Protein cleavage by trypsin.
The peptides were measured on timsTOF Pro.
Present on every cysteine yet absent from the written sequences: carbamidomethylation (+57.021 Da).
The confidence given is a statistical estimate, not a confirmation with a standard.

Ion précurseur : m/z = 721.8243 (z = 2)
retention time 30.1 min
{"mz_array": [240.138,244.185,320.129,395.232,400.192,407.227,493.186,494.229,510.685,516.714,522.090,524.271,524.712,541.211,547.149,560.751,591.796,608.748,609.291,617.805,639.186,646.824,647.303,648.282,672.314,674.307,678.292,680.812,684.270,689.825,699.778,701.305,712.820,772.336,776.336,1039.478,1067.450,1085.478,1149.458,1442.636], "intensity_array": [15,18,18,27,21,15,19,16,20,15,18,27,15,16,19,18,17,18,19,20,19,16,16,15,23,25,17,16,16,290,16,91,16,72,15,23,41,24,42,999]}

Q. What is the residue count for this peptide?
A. 11 residues long.

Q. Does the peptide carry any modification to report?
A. Yes, report oxidation on M7.

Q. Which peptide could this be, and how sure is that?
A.
1. RQDWDAM[Oxidation]ETFK	0.99

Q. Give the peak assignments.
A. 395.23 -> y3, 524.27 -> y4, 400.19 -> b3, 701.31 -> b5, 772.34 -> b6, 524.71 -> b8²⁺, 1149.46 -> b9, 684.27 -> b5-NH3, 689.83 -> parent-CH4SO²⁺, 712.82 -> parent-H2O²⁺, 1442.64 -> parent

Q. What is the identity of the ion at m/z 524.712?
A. At m/z 524.712 the ion is b8²⁺, which denotes the first 8 residues (RQDWDAME), charge 2+.

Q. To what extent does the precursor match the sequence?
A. Compared with the calculated m/z (721.8221), the error amounts to +3.1 ppm.